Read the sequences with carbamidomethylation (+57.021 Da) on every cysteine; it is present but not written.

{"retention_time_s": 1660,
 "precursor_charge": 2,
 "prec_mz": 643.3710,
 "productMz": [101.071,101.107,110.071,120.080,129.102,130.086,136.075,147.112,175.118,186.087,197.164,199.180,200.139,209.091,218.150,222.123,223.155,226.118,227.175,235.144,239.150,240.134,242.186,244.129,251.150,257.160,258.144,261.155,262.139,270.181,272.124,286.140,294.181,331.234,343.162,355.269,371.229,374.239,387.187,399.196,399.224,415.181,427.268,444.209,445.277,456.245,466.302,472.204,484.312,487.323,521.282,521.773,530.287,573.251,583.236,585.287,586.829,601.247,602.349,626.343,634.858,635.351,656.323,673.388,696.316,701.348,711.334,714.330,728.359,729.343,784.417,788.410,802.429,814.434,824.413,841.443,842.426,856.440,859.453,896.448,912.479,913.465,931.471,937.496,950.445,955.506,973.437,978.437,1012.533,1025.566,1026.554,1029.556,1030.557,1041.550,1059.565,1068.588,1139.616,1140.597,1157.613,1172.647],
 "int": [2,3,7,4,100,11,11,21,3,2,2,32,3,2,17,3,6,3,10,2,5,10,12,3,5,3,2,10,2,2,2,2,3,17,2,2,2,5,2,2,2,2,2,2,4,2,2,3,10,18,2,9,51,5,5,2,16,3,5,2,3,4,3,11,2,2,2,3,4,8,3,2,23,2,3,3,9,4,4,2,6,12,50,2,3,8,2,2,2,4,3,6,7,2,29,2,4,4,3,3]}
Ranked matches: {"ILKEEADGVLAK": "99%"}
Chemical formula: C57H100N14O19
Calculated monoisotopic mass: 1284.7289 Da
Mass error: -1.1 ppm
Explained intensity: 70%
Cleavages seen: 11 of 11
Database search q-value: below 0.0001
Observed mass: 1284.727 Da
Stretches of unproven order: none
Fragment assignments:
m/z 101.107: imm. K
m/z 129.102: y1-H2O
m/z 130.086: y1-NH3
m/z 147.112: y1
m/z 199.180: a2
m/z 200.139: y2-H2O
m/z 218.150: y2
m/z 227.175: b2
m/z 240.134: internal-KE-H2O
m/z 242.186: internal-LK
m/z 258.144: internal-KE
m/z 270.181: internal-GVL
m/z 272.124: internal-DGV
m/z 331.234: y3
m/z 343.162: internal-ADGV
m/z 355.269: b3
m/z 371.229: internal-LKE
m/z 387.187: internal-KEE
m/z 466.302: b4-H2O
m/z 484.312: b4
m/z 487.323: y5
m/z 521.282: y10-H2O^2+
m/z 521.773: y10-NH3^2+
m/z 530.287: y10^2+
m/z 586.829: y11^2+
m/z 602.349: y6
m/z 634.858: p-NH3^2+
m/z 673.388: y7
m/z 784.417: y8-H2O
m/z 802.429: y8
m/z 856.440: b8
m/z 913.465: y9-H2O
m/z 931.471: y9
m/z 937.496: b9-H2O
m/z 955.506: b9
m/z 1041.550: y10-H2O
m/z 1059.565: y10
m/z 1068.588: b10
m/z 1172.647: y11

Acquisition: Organism: Prevotella intermedia ATCC 25611 = DSM 20706. Experimental condition: strain: ATCC 25611; medium: brain-heart infusion and tryptic soy broth with hemin, vitamin K and cysteine; time: 24 h growth. For digestion, trypsin was used. The spectra were recorded on Orbitrap Fusion Lumos.